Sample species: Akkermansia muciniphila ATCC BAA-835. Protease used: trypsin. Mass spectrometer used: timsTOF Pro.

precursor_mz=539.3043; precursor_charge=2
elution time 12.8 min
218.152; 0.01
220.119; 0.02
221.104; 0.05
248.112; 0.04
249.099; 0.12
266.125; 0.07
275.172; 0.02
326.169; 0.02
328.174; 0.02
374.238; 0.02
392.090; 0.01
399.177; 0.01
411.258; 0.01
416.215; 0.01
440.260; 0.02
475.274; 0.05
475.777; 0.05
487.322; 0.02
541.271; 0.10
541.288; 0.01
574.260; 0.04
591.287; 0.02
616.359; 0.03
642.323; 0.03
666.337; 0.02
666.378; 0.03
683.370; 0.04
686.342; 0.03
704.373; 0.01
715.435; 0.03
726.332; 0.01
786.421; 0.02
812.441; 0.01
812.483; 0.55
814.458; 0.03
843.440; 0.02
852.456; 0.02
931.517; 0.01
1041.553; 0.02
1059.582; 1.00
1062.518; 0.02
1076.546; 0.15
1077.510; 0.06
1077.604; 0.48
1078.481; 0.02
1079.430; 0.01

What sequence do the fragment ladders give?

The 2+ precursor at m/z 539.3043 corresponds to a neutral mass of 1076.594 Da.

From the C-terminus, the y series, with water plus one proton (19.018) as its origin:
y2 218.152: +199.134 = maybe A + K; order not shown
y3 275.172: +57.020 = G
y4 374.238: +99.066 = V
y5 487.322: +113.084 = L/I
y6 616.359: +129.037 = E
y7 715.435: +99.076 = V
y8 812.483: +97.048 = P
Spacing between the final y ion and MH+: 265.12 = maybe H + Q; order not shown

b series, reading in from the N-terminus, initial value a proton (1.007):
b2 266.125: +265.118 = maybe H + Q; order not shown
b 591.287: +325.162 = a gap, not read here
b 704.373: +113.086 = L/I
b 931.517: +227.144 = maybe A + R, or K + V, or L/I + N, or Q + V; order not shown
From the final b ion to the full peptide (MH+, water subtracted): 128.07 = K

b 931.517 plus y 218.152 differs from the neutral mass plus two protons by 71.06 = A

The steps fix {265.118}PVELVGAK, where a mass stands for residues that they leave open. L = Leu or Ile.

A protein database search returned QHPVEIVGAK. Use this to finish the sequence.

265.118: QH, 265.117 by calculation
The peptide's calculated mass is 1076.598 Da.

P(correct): 99%
Interpreted peaks: y8 812.483, parent 1077.604, b2-17 249.099, b2 266.125, y9(2+) M+1 475.777, y9(2+) 475.274, b2-18 248.112, b5-17 574.260, y6 616.359, y7 715.435, y5 487.322, int(PVE) 326.169, y3 275.172, b8-17 843.440, b5 591.287, b7-17 786.421, y4 374.238, b6 704.373, y2 218.152, b9 931.517